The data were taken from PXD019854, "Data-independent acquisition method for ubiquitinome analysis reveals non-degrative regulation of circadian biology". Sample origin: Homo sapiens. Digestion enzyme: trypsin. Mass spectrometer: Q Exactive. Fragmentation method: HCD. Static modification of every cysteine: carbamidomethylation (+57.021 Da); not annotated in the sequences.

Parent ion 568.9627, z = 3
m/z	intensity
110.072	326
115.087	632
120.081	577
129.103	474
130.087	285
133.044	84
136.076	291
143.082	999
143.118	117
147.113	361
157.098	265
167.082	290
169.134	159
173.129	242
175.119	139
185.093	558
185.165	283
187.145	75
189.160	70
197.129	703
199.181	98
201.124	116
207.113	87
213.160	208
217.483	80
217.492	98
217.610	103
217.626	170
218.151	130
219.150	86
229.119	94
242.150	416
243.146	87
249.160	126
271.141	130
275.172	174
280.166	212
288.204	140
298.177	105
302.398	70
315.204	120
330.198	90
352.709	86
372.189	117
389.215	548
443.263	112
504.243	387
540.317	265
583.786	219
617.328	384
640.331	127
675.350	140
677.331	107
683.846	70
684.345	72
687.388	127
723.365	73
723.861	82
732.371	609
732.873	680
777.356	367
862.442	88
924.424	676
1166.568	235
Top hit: AAVPSIK[GG]FCLDNGAK
Match confidence: firm, 99%
Modifications: a diglycine remnant of ubiquitin on K7
Theoretical neutral mass: 1703.8665 Da
Intensity explained: 76%
Bonds covered: 13 of 14
Protein: Phosphoglycerate kinase 1 (PGK1, P00558)
Location: 42-56
Taxon: Homo sapiens
Neutral mass: 1703.866 Da
Stretches of unproven order: none
Ions assigned:
| m/z | ion |
|---|---|
| 143.082 | b2 |
| 197.129 | internal VP |
| 732.873 | y12^2+ M+1 |
| 924.424 | y8 |
| 115.087 | a2 |
| 732.371 | y12^2+ |
| 120.081 | F immonium |
| 185.093 | internal PS |
| 389.215 | y4 |
| 129.103 | y1-18 |
| 242.150 | b3 |
| 504.243 | y5 |
| 617.328 | y6 |
| 777.356 | y7 |
| 147.113 | y1 |
| 167.082 | internal PS-18 |
| 130.087 | y1-17 |
| 540.317 | internal PSIK[GG] |
| 157.098 | internal PS-28 |
| 1166.568 | y9 |
| 583.786 | y9^2+ |
| 280.166 | internal PSI-18 |
| 275.172 | y3 |
| 169.134 | internal VP-28 |
| 218.151 | y2 |
| 687.388 | internal PSIK[GG]F |
| 640.331 | y10^2+ |
| 372.189 | y4-17 |
| 201.124 | y2-17 |
| 443.263 | internal SIK[GG] |
| 298.177 | internal PSI |
| 229.119 | internal LD |
| 133.044 | C(cam) immonium |
| 723.861 | y12-17^2+ |
| 723.365 | y12-18^2+ |
| 684.345 | y11^2+ M+1 |
| 683.846 | y11^2+ |